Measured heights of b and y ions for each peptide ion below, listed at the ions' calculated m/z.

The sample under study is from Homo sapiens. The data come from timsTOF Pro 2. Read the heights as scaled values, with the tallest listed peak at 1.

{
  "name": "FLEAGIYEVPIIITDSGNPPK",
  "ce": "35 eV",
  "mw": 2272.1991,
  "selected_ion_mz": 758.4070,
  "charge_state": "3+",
  "msms": [[244.166, 0.51, "y2"], [261.160, 0.56, "b2"], [341.218, 0.56, "y3"], [390.202, 0.32, "b3"], [461.239, 0.41, "b4"], [512.283, 0.55, "y5"], [518.261, 0.47, "b5"], [521.282, 0.66, "y10^2"], [599.315, 0.93, "y6"], [626.351, 0.60, "y12^2"], [631.345, 0.54, "b6"], [714.342, 0.78, "y7"], [794.408, 0.31, "b7"], [815.389, 0.96, "y8"], [923.451, 0.33, "b8"], [928.473, 1.00, "y9"], [1022.519, 0.67, "b9"], [1041.557, 0.47, "y10"], [1119.572, 0.23, "b10"], [1154.642, 0.48, "y11"], [1232.656, 0.18, "b11"], [1251.694, 0.48, "y12"], [1345.740, 0.44, "b12"], [1350.763, 0.10, "y13"]]
}

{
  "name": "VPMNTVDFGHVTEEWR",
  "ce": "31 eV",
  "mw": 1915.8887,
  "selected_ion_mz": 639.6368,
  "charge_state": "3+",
  "msms": [[328.169, 0.18, "b3"], [361.198, 0.27, "y2"], [410.203, 0.12, "y6^2"], [442.212, 0.08, "b4"], [478.733, 0.31, "y7^2"], [490.241, 0.36, "y3"], [507.244, 0.23, "y8^2"], [543.260, 0.18, "b5"], [549.755, 0.60, "b10^2"], [580.778, 0.73, "y9^2"], [599.290, 0.23, "b11^2"], [619.283, 0.25, "y4"], [638.291, 0.33, "y10^2"], [642.328, 0.18, "b6"], [649.814, 0.20, "b12^2"], [687.826, 0.23, "y11^2"], [714.335, 0.27, "b13^2"], [720.331, 1.00, "y5"], [738.349, 0.38, "y12^2"], [757.355, 0.33, "b7"], [778.856, 0.17, "b14^2"], [795.371, 0.83, "y13^2"], [819.400, 0.72, "y6"], [860.891, 0.60, "y14^2"], [909.417, 0.71, "y15^2"], [956.458, 0.23, "y7"], [961.445, 0.16, "b9"], [1013.480, 0.33, "y8"], [1098.504, 0.17, "b10"], [1160.548, 0.07, "y9"], [1275.575, 0.15, "y10"], [1374.644, 0.09, "y11"]]
}

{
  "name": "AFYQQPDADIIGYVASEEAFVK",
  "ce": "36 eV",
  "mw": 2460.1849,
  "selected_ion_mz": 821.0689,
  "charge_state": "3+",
  "msms": [[393.250, 0.40, "y3"], [510.235, 0.19, "b4"], [638.293, 0.49, "b5"], [722.372, 0.31, "y6"], [809.404, 0.44, "y7"], [880.441, 1.00, "y8"], [921.410, 0.25, "b8"], [979.509, 0.27, "y9"], [1036.437, 0.37, "b9"], [1142.573, 0.08, "y10"], [1149.521, 0.37, "b10"], [1195.581, 0.25, "y21^2"], [1199.594, 0.19, "y11"], [1262.605, 0.08, "b11"], [1312.678, 0.35, "y12"], [1319.627, 0.25, "b12"]]
}

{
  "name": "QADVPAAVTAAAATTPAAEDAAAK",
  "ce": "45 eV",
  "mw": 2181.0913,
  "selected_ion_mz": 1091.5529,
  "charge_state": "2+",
  "msms": [[289.187, 0.31, "y3"], [315.130, 0.39, "b3"], [414.198, 0.48, "b4"], [475.251, 0.22, "y5"], [511.251, 0.19, "b5"], [582.288, 0.12, "b6"], [604.294, 0.38, "y6"], [653.325, 0.50, "b7"], [675.331, 0.22, "y7"], [746.368, 0.19, "y8"], [752.394, 0.73, "b8"], [843.421, 1.00, "y9"], [853.441, 0.19, "b9"], [924.479, 0.32, "b10"], [944.468, 0.45, "y10"], [995.516, 0.31, "b11"], [1045.516, 0.11, "y11"], [1066.553, 0.21, "b12"], [1116.553, 0.34, "y12"], [1137.590, 0.04, "b13"], [1187.590, 0.25, "y13"], [1238.638, 0.18, "b14"], [1258.627, 0.39, "y14"], [1329.664, 0.24, "y15"], [1339.685, 0.26, "b15"], [1430.712, 0.27, "y16"], [1529.781, 0.18, "y17"]]
}

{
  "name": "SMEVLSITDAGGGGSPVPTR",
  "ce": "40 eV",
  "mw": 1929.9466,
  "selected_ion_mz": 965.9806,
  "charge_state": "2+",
  "msms": [[348.122, 0.44, "b3"], [373.219, 0.58, "y3"], [447.191, 0.34, "b4"], [472.288, 0.54, "y4"], [560.275, 0.68, "b5"], [569.341, 0.44, "y5"], [647.307, 0.08, "b6"], [656.373, 0.44, "y6"], [713.394, 0.25, "y7"], [760.391, 0.51, "b7"], [770.416, 0.39, "y8"], [827.437, 0.36, "y9"], [861.439, 0.37, "b8"], [884.458, 1.00, "y10"], [955.496, 0.57, "y11"], [976.466, 0.45, "b9"], [1047.503, 0.16, "b10"], [1070.522, 0.34, "y12"], [1104.524, 0.59, "b11"], [1171.570, 0.36, "y13"], [1218.567, 0.49, "b13"], [1284.654, 0.21, "y14"], [1371.686, 0.14, "y15"], [1484.770, 0.08, "y16"], [1558.742, 0.29, "b17"]]
}